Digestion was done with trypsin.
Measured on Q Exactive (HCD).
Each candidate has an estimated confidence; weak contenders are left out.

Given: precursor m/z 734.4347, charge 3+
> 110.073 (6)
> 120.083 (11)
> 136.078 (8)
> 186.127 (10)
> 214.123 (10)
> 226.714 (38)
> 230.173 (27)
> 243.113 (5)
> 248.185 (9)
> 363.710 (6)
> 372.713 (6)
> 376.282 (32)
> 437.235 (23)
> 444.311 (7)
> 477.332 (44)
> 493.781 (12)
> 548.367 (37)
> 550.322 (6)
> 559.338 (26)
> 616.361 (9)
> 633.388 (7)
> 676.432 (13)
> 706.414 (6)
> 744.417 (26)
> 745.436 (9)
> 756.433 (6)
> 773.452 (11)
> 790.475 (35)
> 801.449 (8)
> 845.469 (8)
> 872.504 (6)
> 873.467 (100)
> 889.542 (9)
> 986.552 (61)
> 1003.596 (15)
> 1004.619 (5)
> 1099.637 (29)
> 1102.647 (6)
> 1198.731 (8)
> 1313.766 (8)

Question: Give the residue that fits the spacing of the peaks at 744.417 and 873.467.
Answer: The separation is 129.050, consistent with glutamate (E) at residue mass 129.043.

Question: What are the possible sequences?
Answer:
1) (tmt)-TIDGQELLVNVNQATK(tmt) | confident

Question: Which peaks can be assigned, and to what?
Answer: 376.28 is y1+ | 477.33 is y2+ | 548.37 is y3+ | 676.43 is y4+ | 790.48 is y5+ | 889.54 is y6+ | 1003.60 is y7+ | 1102.65 is y8+ | 444.31 is b2+ | 559.34 is b3+ | 616.36 is b4+ | 744.42 is b5+ | 873.47 is b6+ | 986.55 is b7+ | 1099.64 is b8+ | 773.45 is y5-NH3+ | 493.78 is y7-NH3++ | 845.47 is a6+ | 186.13 is internal VN-CO | 214.12 is internal VN | 243.11 is internal NQ | 230.17 is intact tag

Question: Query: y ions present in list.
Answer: y1, y2, y3, y4, y5, y6, y7 and y8.